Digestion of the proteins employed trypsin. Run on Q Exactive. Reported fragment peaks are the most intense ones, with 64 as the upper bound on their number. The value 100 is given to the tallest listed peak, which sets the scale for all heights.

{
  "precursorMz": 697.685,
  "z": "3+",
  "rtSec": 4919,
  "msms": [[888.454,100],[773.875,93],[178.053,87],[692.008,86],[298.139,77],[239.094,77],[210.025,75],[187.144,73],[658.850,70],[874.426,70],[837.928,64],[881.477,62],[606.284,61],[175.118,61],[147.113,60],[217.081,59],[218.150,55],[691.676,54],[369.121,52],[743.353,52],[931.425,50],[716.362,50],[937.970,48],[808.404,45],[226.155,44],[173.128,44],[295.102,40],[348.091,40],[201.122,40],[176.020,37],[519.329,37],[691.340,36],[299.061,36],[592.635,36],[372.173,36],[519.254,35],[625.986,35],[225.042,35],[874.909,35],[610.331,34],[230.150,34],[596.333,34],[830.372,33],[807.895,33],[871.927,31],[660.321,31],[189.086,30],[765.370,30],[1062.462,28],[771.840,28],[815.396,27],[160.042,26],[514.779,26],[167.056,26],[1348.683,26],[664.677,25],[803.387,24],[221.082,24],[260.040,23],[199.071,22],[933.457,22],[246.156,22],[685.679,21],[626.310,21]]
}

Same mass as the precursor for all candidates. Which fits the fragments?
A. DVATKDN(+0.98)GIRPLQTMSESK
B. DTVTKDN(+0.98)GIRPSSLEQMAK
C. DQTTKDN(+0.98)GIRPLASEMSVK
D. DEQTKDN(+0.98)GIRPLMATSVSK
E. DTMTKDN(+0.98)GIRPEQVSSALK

Choose B, DTVTKDN(+0.98)GIRPSSLEQMAK. A count of matched b and y ions gives 1 for A, 13 for B, 1 for C, 1 for D and 3 for E.

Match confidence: 98%
Labelled peaks: 888.454: y16++; 773.875: y14++; 692.008: precursor-NH3+++; 298.139: b3-H2O+; 658.850: y12++; 837.928: y15++; 606.284: y5+; 147.113: y1+; 217.081: b2+; 218.150: y2+; 691.676: precursor-H2O+++; 716.362: y13++; 937.970: y17++; 201.122: y2-NH3+; 592.635: y16+++; 807.895: b15++; 871.927: b16++; 660.321: b6+; 189.086: a2+; 765.370: y14-NH3++; 199.071: b2-H2O+